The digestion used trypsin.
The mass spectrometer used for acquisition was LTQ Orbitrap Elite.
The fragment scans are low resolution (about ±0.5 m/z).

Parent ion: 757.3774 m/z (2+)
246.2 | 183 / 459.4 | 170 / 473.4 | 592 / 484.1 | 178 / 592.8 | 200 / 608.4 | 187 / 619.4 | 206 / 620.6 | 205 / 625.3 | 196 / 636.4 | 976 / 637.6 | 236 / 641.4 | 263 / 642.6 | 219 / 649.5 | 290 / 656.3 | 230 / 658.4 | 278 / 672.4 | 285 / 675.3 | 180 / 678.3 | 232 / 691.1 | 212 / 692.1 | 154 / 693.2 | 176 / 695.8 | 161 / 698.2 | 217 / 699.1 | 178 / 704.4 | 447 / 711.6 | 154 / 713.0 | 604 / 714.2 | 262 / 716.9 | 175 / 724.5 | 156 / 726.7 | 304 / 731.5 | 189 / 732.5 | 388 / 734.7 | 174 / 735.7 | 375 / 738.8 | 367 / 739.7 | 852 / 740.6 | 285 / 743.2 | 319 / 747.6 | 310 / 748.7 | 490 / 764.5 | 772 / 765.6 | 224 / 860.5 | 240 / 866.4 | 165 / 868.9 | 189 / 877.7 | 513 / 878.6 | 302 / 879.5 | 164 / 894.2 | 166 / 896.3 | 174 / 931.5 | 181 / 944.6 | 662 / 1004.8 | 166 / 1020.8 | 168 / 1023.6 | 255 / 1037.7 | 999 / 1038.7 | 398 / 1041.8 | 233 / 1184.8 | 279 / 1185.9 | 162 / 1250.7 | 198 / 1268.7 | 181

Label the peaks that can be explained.
- 246.2: y2 +RA
- 473.4: y4 +NI
- 636.4: y5 +Y
- 764.5: y6 +Q
- 877.7: y7 +I
- 1037.7: y8 +C[Carbamidomethyl]
- 1184.8: y9 +F
- 592.8: y9^2+
- 649.5: y10^2+ +I
- 693.2: y11^2+ +S
- 1268.7: b10
- 713.0: b11^2+ +R
- 459.4: b4-H2O
- 732.5: b6-H2O
- 1023.6: b8-H2O
- 1250.7: b10-H2O
- 619.4: y5-NH3 or b5-H2O
- 748.7: prec-H2O^2+
- 637.6: y5 M+1
- 765.6: y6 M+1
- 1038.7: y8 M+1
- 1185.9: y9 M+1

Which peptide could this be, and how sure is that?
ESIFC[Carbamidomethyl]IQYNIRA
P(correct): 99%